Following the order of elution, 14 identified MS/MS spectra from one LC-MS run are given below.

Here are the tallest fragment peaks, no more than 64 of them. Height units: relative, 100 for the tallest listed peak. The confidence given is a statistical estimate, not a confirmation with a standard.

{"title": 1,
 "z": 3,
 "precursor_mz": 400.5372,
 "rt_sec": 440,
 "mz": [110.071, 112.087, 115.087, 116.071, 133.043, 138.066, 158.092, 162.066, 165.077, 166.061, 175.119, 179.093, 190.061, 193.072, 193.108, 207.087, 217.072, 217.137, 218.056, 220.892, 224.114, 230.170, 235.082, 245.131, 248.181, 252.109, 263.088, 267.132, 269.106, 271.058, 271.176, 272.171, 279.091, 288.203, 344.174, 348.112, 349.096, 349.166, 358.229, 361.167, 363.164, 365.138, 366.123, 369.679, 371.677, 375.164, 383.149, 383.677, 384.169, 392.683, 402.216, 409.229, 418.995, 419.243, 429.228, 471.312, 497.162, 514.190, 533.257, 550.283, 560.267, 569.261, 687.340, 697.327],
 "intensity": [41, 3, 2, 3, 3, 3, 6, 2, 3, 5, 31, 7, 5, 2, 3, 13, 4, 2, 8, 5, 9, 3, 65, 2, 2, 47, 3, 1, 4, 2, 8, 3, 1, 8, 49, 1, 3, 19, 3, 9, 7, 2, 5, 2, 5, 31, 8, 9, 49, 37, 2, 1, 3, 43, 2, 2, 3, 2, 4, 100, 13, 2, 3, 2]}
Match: (tmt)-QIC(cam)C(cam)HPR
Confidence: 90%
Protein's organism: Oceanidesulfovibrio marinus
Annotation:
H immonium 110.071
R-NH3 immonium 112.087
C(cam) immonium 133.043
y1-NH3 158.092
y1 175.119
whole tag 230.170
y2 272.171
b1 358.229
y3 409.229
b2 471.312
y4 569.261

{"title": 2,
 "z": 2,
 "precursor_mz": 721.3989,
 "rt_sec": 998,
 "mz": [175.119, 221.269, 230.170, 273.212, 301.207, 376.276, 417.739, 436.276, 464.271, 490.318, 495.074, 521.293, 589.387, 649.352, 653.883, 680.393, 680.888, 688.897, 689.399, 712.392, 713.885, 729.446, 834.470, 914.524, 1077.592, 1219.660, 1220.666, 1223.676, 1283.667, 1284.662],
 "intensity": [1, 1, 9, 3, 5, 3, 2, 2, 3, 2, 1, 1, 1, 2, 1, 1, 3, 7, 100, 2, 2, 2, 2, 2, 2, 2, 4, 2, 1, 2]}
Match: (tmt)-AYGQGM(ox)VNK(tmt)
Confidence: 90%
Protein's organism: Oceanidesulfovibrio marinus
Annotation:
whole tag 230.170
a1 273.212
b1 301.207
y1 376.276
a2 436.276
b2 464.271
y2 490.318
b3 521.293
y3 589.387
b4 649.352
precursor-CH4SO 2+ 689.399
precursor-H2O 2+ 712.392
y5-CH4SO 729.446
y7-CH4SO 914.524
y8-CH4SO 1077.592

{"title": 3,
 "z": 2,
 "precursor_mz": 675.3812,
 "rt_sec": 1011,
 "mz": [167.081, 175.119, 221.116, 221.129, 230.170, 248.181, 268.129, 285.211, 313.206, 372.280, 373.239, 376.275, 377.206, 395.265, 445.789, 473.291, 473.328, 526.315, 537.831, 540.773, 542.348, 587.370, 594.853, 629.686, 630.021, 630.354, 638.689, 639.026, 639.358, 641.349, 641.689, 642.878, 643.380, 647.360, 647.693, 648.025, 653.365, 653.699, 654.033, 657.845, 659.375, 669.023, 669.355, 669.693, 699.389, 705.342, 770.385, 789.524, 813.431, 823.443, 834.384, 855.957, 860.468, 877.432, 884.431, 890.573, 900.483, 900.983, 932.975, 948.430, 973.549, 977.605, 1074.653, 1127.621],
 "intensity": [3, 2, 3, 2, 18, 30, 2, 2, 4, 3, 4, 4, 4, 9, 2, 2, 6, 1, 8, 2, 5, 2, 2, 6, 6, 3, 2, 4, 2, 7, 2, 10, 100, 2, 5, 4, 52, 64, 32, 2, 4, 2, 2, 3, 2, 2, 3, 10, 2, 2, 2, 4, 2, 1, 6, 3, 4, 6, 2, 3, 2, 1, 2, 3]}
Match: (tmt)-M(ox)ISGENPK(tmt)
Confidence: 90%
Protein's organism: Oceanidesulfovibrio marinus
Annotation:
whole tag 230.170
y1 376.275
b1 377.206
y2 473.328
y3 587.370
precursor-CH4SO 2+ 643.380
y4-NH3 699.389
b6-CH4SO 813.431
y6 860.468
b6 877.432
y7 973.549

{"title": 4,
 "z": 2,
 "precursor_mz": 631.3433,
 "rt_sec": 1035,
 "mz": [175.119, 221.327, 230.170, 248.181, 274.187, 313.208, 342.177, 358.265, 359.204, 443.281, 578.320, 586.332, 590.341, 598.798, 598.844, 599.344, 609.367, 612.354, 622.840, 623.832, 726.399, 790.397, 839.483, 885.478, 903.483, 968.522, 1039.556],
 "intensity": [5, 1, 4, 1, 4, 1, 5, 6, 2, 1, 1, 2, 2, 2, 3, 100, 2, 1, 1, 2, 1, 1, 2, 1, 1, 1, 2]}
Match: (tmt)-M(ox)VAENIPSR
Confidence: 90%
Protein's organism: Oceanidesulfovibrio marinus
Annotation:
y1 175.119
whole tag 230.170
y3-NH3 342.177
y3 359.204
y5 586.332
precursor-CH4SO 2+ 599.344
b4-CH4SO 612.354
b5-CH4SO 726.399
b5 790.397
b6-CH4SO 839.483
y8 885.478
b6 903.483

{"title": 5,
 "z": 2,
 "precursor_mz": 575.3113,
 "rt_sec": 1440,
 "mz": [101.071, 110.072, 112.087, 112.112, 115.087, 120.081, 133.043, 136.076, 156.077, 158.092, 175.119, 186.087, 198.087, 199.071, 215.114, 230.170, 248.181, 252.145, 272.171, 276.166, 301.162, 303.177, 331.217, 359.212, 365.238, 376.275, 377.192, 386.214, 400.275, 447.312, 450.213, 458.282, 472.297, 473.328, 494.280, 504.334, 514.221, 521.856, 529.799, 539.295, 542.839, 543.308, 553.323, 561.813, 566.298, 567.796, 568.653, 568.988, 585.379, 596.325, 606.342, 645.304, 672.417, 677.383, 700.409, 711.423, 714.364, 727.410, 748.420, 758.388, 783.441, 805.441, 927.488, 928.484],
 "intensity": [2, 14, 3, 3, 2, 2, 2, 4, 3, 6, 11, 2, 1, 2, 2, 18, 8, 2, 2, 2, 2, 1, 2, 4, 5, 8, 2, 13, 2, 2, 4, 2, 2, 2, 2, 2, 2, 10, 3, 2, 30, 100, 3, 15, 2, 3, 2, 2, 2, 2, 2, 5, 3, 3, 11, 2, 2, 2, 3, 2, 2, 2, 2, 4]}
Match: (tmt)-ELLDM(ox)AGR
Confidence: 90%
Protein's organism: Oceanidesulfovibrio marinus
Annotation:
R-NH3 immonium 112.087
y1-NH3 158.092
y1 175.119
y2-NH3 215.114
whole tag 230.170
y3 303.177
a1 331.217
b1 359.212
y4-CH4SO 386.214
y4 450.213
b2 472.297
precursor-CH4SO 2+ 543.308
precursor-H2O 2+ 566.298
b3 585.379
a4 672.417
b4 700.409
y7-CH4SO 727.410
b5-CH4SO 783.441

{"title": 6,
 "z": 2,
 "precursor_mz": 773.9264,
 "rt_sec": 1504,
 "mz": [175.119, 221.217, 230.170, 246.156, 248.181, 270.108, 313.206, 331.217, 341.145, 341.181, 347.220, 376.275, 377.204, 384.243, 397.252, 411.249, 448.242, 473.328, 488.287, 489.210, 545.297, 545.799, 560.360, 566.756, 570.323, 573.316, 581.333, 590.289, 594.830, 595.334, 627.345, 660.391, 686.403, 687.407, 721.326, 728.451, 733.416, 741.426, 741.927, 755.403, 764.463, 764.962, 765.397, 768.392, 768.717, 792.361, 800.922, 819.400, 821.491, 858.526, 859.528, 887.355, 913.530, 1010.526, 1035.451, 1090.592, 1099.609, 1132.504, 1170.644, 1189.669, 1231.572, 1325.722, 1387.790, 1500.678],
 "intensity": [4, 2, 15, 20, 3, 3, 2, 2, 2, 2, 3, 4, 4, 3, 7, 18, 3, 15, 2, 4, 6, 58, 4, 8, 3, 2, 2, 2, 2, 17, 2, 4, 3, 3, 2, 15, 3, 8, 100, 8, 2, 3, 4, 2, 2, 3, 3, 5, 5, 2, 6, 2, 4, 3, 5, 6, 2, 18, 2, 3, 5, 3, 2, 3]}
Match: (tmt)-M(ox)AWGQPASPK(tmt)
Confidence: 90%
Protein's organism: Oceanidesulfovibrio marinus
Annotation:
whole tag 230.170
y1 376.275
b1 377.204
b2-CH4SO 384.243
b2 448.242
y2 473.328
y3 560.360
b3-CH4SO 570.323
b4-CH4SO 627.345
y5 728.451
precursor-CH4SO 2+ 741.927
b5-CH4SO 755.403
b5 819.400
y7 913.530
b8-CH4SO 1010.526
y8 1099.609
y9 1170.644

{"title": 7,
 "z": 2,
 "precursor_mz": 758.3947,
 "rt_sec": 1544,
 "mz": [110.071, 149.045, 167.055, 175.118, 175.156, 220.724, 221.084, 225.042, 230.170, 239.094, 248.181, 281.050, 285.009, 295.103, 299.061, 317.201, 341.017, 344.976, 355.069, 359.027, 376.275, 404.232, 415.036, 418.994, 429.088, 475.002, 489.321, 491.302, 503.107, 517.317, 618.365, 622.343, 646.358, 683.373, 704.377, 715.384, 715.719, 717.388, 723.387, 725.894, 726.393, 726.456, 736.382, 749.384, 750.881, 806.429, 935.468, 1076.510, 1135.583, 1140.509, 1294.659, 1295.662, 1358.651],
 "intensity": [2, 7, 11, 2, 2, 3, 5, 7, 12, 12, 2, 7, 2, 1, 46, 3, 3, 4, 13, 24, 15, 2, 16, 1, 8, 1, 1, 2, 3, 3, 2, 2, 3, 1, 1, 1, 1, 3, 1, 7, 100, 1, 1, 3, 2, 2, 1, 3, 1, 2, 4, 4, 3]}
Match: (tmt)-SSLEM(ox)TMDK(tmt)
Confidence: 90%
Annotation:
whole tag 230.170
b1 317.201
y1 376.275
b2 404.232
a3 489.321
y2 491.302
b3 517.317
a4 618.365
y3 622.343
b4 646.358
y4 723.387
precursor-CH4SO 2+ 726.393
precursor-H2O 2+ 749.384
y5-CH4SO 806.429
y6-CH4SO 935.468
b8-CH4SO 1076.510
y8-CH4SO 1135.583
b8 1140.509

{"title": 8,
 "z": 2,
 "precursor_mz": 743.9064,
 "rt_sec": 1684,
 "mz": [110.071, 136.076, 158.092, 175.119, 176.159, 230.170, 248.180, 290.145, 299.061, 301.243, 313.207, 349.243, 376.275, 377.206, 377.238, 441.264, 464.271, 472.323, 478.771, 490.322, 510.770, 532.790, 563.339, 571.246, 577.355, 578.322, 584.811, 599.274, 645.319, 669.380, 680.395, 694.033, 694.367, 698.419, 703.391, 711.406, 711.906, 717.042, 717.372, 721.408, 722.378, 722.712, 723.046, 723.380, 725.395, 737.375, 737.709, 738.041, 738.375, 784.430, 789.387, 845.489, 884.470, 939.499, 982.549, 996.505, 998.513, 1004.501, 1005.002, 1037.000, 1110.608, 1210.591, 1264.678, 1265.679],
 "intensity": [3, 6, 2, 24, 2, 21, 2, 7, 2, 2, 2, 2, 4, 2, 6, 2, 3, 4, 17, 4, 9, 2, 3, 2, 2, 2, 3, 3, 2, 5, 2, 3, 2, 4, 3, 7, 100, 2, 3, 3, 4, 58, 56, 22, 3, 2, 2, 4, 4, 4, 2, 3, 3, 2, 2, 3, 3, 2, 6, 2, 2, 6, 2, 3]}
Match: (tmt)-M(ox)QHFPEIIAR
Confidence: 90%
Annotation:
H immonium 110.071
y1-NH3 158.092
y1 175.119
whole tag 230.170
b1 377.206
b2-CH4SO 441.264
y4 472.323
b3-CH4SO 578.322
y6 698.419
precursor-CH4SO 2+ 711.906
b4-CH4SO 725.395
b4 789.387
y7 845.489
y8 982.549
y9 1110.608

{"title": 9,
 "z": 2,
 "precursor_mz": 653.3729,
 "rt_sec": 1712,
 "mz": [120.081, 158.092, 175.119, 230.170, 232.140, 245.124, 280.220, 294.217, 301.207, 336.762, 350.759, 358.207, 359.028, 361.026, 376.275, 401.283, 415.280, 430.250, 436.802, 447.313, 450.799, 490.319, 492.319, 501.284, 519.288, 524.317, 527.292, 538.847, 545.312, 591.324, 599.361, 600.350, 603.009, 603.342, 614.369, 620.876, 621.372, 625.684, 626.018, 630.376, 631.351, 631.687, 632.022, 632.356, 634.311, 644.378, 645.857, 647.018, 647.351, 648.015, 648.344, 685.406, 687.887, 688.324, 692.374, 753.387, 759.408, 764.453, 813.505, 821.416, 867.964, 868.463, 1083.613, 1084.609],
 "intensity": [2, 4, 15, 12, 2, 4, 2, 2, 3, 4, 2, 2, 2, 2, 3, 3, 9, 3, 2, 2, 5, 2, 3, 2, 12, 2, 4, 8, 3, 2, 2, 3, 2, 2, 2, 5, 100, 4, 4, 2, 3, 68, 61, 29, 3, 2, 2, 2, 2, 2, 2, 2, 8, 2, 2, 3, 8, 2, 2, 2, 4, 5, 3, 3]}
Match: (tmt)-AEAIAM(ox)VTVR
Confidence: 90%
Protein's organism: Oceanidesulfovibrio marinus
Annotation:
y1-NH3 158.092
y1 175.119
whole tag 230.170
b1 301.207
y3-NH3 358.207
b2 430.250
b3 501.284
b4 614.369
precursor-CH4SO 2+ 621.372
b5 685.406
y6 692.374

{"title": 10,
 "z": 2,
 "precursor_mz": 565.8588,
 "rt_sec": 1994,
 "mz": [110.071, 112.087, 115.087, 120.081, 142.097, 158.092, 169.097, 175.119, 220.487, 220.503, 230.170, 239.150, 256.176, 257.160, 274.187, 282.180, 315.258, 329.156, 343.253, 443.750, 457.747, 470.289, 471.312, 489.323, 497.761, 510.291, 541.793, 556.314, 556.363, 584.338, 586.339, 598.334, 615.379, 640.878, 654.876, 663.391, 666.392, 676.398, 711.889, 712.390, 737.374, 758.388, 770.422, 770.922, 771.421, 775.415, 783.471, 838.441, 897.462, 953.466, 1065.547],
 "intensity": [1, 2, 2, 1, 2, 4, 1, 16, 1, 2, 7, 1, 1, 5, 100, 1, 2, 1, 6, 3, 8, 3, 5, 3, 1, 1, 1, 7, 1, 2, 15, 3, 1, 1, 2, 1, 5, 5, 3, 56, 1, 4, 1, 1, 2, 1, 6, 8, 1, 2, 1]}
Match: (tmt)-GAVVLSSLR
Confidence: 90%
Annotation:
R-NH3 immonium 112.087
y1-NH3 158.092
y1 175.119
whole tag 230.170
b4 556.363

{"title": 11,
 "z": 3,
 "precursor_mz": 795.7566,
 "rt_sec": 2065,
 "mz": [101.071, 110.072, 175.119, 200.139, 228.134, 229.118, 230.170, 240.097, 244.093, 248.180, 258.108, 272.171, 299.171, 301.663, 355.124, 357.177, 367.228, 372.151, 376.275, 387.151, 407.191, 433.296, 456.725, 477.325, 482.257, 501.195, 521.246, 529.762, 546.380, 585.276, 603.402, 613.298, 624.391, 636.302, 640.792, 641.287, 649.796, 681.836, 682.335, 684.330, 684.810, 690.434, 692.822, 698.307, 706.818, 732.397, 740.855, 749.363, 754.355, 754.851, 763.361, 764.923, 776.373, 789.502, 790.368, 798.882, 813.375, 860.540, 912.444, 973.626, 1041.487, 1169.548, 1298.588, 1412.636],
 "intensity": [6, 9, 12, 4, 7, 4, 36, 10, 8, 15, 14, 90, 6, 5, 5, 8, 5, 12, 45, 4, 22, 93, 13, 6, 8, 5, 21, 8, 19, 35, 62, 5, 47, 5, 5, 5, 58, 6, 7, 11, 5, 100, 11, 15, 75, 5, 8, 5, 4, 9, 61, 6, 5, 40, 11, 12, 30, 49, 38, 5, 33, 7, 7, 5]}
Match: (tmt)-HDMAEVEQENIAVSGLGK(tmt)
Confidence: 99%
Protein's organism: Oceanidesulfovibrio marinus
Annotation:
Q immonium 101.071
H immonium 110.072
internal NI-CO 200.139
internal NI 228.134
internal EV 229.118
whole tag 230.170
internal EQ-H2O 240.097
internal EN 244.093
internal EQ 258.108
internal NIA 299.171
internal VEQ 357.177
b1 367.228
internal QEN 372.151
y1 376.275
internal EQE 387.151
b5 2+ 407.191
y2 433.296
b6 2+ 456.725
b2 482.257
internal EQEN 501.195
b7 2+ 521.246
y3 546.380
b8 2+ 585.276
y4 603.402
b3 613.298
b9-H2O 2+ 640.792
b9-NH3 2+ 641.287
b9 2+ 649.796
b4 684.330
y5 690.434
b10-NH3 2+ 698.307
b10 2+ 706.818
b11-H2O 2+ 754.355
b11-NH3 2+ 754.851
b11 2+ 763.361
y6 789.502
b12-NH3 2+ 790.368
b12 2+ 798.882
b5 813.375
y7 860.540
b6 912.444
y8 973.626
b7 1041.487
b8 1169.548
b9 1298.588
b10 1412.636

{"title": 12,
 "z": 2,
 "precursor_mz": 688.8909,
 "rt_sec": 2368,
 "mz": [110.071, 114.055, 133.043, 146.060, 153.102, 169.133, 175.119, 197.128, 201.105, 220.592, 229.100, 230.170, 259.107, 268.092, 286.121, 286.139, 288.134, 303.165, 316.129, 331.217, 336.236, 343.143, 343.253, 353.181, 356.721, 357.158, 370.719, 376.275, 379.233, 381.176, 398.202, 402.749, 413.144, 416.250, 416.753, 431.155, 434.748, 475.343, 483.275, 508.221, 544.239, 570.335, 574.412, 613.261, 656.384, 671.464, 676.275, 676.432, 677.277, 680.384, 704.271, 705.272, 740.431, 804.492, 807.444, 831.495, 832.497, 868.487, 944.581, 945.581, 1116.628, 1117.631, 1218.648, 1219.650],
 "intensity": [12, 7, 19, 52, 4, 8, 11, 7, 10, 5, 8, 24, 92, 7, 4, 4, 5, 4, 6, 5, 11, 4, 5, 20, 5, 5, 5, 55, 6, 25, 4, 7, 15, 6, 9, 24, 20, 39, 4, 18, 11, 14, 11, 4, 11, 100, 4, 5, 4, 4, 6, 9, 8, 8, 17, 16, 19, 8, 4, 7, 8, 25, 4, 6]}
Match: (tmt)-TSFLEPLANR
Confidence: 90%
Protein's organism: Oceanidesulfovibrio marinus
Annotation:
y1 175.119
whole tag 230.170
b1 331.217
y5 570.335
precursor-NH3 2+ 680.384
b5 807.444

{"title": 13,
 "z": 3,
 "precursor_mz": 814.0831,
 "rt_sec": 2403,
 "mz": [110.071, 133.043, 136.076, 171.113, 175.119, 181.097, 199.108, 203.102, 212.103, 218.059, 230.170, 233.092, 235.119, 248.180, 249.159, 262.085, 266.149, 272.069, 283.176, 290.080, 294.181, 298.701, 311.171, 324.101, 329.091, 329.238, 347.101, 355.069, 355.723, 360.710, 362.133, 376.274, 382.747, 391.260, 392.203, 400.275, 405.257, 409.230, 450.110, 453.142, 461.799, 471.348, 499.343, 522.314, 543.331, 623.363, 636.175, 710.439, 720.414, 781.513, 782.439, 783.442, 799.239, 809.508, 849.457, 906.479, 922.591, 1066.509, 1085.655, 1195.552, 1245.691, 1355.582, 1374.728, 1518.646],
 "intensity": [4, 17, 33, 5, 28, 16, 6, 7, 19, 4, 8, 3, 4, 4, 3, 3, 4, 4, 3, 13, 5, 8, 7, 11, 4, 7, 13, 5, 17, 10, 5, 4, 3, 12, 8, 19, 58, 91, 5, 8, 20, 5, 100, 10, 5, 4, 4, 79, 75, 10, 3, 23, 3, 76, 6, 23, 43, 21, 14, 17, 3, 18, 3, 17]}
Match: (tmt)-VAVPNVIYC(cam)EC(cam)GEPTLPHR
Confidence: 99%
Protein's organism: Oceanidesulfovibrio marinus
Annotation:
H immonium 110.071
C(cam) immonium 133.043
Y immonium 136.076
internal AV 171.113
y1 175.119
internal PT-H2O 181.097
internal PT 199.108
internal PN 212.103
internal C(cam)G 218.059
whole tag 230.170
internal PH 235.119
internal C(cam)E-CO 262.085
internal C(cam)E-H2O 272.069
internal C(cam)E 290.080
internal VPN 311.171
internal YC(cam) 324.101
internal EC(cam)G-H2O 329.091
b1 329.238
internal EC(cam)G 347.101
y6 2+ 360.710
y3-NH3 392.203
b2 400.275
y3 409.230
internal C(cam)EC(cam) 450.110
internal YC(cam)E 453.142
a3 471.348
b3 499.343
y4 522.314
y5 623.363
b5 710.439
y6 720.414
a6 781.513
b6 809.508
y7 849.457
y8 906.479
b7 922.591
y9 1066.509
b8 1085.655
y10 1195.552
b9 1245.691
y11 1355.582
b10 1374.728
y12 1518.646

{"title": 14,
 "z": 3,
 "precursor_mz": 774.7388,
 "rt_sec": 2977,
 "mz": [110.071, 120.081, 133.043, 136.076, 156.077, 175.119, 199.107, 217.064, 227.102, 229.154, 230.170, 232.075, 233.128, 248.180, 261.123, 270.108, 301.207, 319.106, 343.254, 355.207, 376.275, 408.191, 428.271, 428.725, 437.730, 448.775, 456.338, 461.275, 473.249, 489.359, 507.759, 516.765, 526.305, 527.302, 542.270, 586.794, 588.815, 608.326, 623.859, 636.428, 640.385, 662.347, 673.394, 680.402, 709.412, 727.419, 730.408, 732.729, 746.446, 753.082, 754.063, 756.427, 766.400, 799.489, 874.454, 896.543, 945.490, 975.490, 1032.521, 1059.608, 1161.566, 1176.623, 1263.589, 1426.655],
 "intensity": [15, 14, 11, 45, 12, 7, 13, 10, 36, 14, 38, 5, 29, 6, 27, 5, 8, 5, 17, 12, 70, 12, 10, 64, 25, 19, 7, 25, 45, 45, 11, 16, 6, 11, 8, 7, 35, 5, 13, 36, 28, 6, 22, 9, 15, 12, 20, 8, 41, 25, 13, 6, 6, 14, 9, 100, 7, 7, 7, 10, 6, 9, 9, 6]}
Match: (tmt)-APELSM(ox)ASC(cam)AYPYFIK(tmt)
Confidence: 99%
Annotation:
F immonium 120.081
C(cam) immonium 133.043
Y immonium 136.076
whole tag 230.170
b1 301.207
internal ASC(cam) 319.106
y1 376.275
internal PYF 408.191
y5 2+ 448.775
y2 489.359
b3 527.302
y3 636.428
b4 640.385
b5-H2O 709.412
b5 727.419
y4 799.489
b6 874.454
y5 896.543
b7 945.490
b8 1032.521
y6 1059.608
b10 1263.589
b11 1426.655

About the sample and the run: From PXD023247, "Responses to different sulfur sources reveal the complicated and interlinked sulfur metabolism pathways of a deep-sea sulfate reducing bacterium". The sample derives from Oceanidesulfovibrio marinus. Conditions of this sample: run type: fraction series; strain: CS1; material: cells. The digest was prepared with trypsin. The peptide ions were fragmented by HCD; the mass spectrometer was Q Exactive Plus.